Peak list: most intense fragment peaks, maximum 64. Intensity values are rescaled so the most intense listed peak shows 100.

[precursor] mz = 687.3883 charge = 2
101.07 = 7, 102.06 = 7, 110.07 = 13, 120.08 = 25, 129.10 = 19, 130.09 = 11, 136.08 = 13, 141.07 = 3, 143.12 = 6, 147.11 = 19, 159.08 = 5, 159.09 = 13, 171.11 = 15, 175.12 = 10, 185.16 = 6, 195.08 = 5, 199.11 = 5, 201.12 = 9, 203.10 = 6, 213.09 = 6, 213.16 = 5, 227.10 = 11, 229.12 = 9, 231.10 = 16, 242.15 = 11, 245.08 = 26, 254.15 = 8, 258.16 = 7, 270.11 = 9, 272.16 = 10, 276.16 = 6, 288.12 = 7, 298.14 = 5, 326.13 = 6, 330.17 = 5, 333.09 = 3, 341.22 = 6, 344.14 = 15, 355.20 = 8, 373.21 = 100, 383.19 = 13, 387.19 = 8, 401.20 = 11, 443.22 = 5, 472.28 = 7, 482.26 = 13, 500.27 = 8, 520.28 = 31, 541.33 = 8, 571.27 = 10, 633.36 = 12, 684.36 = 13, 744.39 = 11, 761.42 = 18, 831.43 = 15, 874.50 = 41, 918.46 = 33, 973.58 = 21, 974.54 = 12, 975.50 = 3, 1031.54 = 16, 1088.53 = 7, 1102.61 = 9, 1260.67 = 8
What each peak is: 101.07: imm Q | 102.06: imm E | 120.08: imm F | 129.10: y1-H2O | 130.09: y1-NH3 | 141.07: GT-H2O internal | 143.12: a2 | 147.11: y1 | 159.08: GT internal | 171.11: b2 | 185.16: VI-CO internal | 199.11: PE-CO internal | 201.12: EV-CO internal | 203.10: TE-CO internal | 213.09: TE-H2O internal | 213.16: VI internal | 227.10: PE internal | 229.12: EV internal | 231.10: TE internal | 242.15: IQ internal | 254.15: b3-H2O | 270.11: GTE-H2O internal | 272.16: b3 | 276.16: y2 | 288.12: GTE internal | 330.17: TEV internal | 341.22: VIQ internal | 355.20: y3-H2O | 373.21: y3 | 383.19: b4-H2O | 387.19: GTEV internal | 401.20: b4 | 472.28: a5 | 482.26: b5-H2O | 500.27: b5 | 520.28: y4 | 633.36: y5 | 744.39: y6-NH3 | 761.42: y6 | 874.50: y7 | 973.58: y8 | 1102.61: y9 | 1260.67: y11
First choice: LGTEVIQLFPEK 99%
Modifications: none; Monoisotopic mass: 1372.7602 Da; Explained intensity: 71%; Precursor neutral mass: 1372.762 Da

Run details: The sample originates from Homo sapiens. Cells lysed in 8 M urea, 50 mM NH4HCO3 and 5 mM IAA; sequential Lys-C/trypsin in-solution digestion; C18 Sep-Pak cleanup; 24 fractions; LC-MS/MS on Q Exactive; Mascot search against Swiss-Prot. Conditions of this sample: run type: fraction series; strain: Hep3B; material: cells; health: hepatocellular carcinoma; method: Q Exactive, data-dependent LC-MS/MS; fraction: fraction 11. Fragmentation technique: HCD.